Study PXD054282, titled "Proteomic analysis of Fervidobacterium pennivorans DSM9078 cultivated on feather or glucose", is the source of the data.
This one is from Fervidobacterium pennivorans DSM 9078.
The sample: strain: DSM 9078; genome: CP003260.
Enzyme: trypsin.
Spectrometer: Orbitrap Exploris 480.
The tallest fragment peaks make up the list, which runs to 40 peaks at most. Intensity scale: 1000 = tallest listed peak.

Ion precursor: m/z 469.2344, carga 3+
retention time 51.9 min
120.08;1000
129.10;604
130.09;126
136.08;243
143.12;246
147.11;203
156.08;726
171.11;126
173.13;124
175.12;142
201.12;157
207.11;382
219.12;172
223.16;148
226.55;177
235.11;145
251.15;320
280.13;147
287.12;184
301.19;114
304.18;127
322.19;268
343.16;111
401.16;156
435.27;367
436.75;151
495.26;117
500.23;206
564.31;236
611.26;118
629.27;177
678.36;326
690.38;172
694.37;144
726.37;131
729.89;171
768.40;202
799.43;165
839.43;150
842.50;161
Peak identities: y1+ (156.08), y2+ (287.12), y3+ (401.16), y4+ (500.23), y5+ (629.27), b2+ (251.15), b3+ (322.19), b4+ (435.27), b5+ (564.31), b6+ (678.36), y5-H2O+ (611.26), b3-H2O+ (304.18), a2+ (223.16), internal-ENV (343.16)
Leading candidate: HLALENVEVNMH, 0.99
Mods: none | Elemental formula: C60H96N18O19S | Calculated monoisotopic mass: 1404.6820 Da | Error: -0.4 ppm | Explained intensity: 38% | Bond coverage: 10 of 11 | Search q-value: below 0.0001 | From protein: Asp23/Gls24 family envelope stress response protein (Ferpe_0904, H9UBX2) | Residues: 95-106 | Protein's organism: Fervidobacterium pennivorans | Precursor neutral mass: 1404.681 Da | Cleavage: one end was not made by the enzyme